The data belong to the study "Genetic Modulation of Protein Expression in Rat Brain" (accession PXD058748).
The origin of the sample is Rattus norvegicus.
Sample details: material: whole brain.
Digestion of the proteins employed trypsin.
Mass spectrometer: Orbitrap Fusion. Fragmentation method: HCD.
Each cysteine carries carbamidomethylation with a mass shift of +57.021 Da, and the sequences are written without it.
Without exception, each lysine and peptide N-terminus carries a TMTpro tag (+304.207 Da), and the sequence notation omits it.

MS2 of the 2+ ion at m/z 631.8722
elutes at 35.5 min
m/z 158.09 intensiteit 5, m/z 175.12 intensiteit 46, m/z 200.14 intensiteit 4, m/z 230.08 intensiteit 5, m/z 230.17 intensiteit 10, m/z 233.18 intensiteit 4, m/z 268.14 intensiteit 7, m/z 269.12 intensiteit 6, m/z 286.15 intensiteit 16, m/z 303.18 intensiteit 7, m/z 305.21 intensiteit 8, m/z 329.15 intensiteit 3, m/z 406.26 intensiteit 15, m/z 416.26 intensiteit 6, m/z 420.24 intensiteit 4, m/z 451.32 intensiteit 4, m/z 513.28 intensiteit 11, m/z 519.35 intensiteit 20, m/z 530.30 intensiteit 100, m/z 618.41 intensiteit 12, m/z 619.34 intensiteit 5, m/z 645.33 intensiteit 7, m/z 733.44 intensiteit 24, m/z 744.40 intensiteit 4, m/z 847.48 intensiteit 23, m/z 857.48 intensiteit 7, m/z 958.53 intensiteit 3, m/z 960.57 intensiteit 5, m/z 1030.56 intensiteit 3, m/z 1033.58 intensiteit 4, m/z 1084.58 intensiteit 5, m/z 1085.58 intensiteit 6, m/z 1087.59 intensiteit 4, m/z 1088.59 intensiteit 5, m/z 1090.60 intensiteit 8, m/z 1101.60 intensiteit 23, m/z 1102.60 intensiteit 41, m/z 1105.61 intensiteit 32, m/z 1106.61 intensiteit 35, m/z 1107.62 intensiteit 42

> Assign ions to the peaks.
mz,ion
175.12,y1 +R
303.18,y2 +Q
416.26,y3 +I
530.30,y4 +N
645.33,y5 +D
744.40,y6 +V
857.48,y7 +L
406.26,b1 +T
519.35,b2 +L
618.41,b3 +V
733.44,b4 +D
847.48,b5 +N
960.57,b6 +I
158.09,y1-NH3
286.15,y2-NH3
513.28,y4-NH3
420.24,y7-H2O²⁺
230.08,internal DN
329.15,internal VDN
305.21,whole tag

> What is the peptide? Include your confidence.
- TLVDNIQR (prob. 0.99)

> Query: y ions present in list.
y1, y2, y3, y4, y5, y6 and y7.

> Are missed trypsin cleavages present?
None were missed.

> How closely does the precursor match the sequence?
Expected m/z 631.8730; deviation -1.3 ppm.

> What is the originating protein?
Phosphatidylinositol 3,4,5-trisphosphate-dependent Rac exchanger 1 protein (Prex1, A0A8I6GLR6), residues 1278 to 1285; number of other genes with the same peptide: 1.